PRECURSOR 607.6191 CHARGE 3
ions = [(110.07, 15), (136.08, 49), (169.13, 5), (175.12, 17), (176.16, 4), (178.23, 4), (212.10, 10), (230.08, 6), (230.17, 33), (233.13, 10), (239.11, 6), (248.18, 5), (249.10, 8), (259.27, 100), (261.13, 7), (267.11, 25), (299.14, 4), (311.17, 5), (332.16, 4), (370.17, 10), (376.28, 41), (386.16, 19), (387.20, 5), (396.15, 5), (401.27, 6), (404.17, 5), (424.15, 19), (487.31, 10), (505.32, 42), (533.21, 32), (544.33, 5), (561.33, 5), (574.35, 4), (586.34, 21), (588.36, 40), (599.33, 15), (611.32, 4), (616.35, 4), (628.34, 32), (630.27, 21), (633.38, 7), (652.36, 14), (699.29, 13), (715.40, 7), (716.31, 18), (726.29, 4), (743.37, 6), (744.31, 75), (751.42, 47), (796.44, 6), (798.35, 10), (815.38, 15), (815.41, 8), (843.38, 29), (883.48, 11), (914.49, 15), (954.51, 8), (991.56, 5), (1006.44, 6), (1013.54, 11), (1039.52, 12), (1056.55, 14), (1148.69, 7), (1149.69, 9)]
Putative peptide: HEHEPNVYYM[+15.9949]EK[+229.1629] (confidence 0.99)
Mods: oxidation on M10 and a TMT 6/10/11-plex tag on K12
Formula: C78[13C]4H118N19[15N]O25S
Theoretical neutral mass: 1819.8402 Da
Precursor mass error: -2.6 ppm
Explained intensity: 58%
Protein's organism: Bacillus subtilis
Residues the ladder does not order: H1-E2
Matched peaks:
110.07,imm(H)
136.08,imm(Y)
212.10,PN internal
230.17,intact tag
239.11,a_2
249.10,b_2-H2O
267.11,b_2
311.17,PNV internal
376.28,y_1
386.16,b_3-H2O
396.15,EHE internal
404.17,b_3
487.31,y_2-H2O
505.32,y_2
533.21,b_4
588.36,y_3-CH4SO
630.27,b_5
652.36,y_3
716.31,a_6
744.31,b_6
751.42,y_4-CH4SO
815.38,a_7
815.41,y_4
843.38,b_7
914.49,y_5-CH4SO
1006.44,b_8

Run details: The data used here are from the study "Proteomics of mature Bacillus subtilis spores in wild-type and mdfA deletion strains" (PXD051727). The sample was taken from Bacillus subtilis PY79. Conditions of this sample: strain: PY79; material: mature spores; extract: high pH reversed-phase peptide fraction; fraction: 1. Protease for the digest: trypsin. Tandem mass spectra were obtained on Orbitrap Fusion.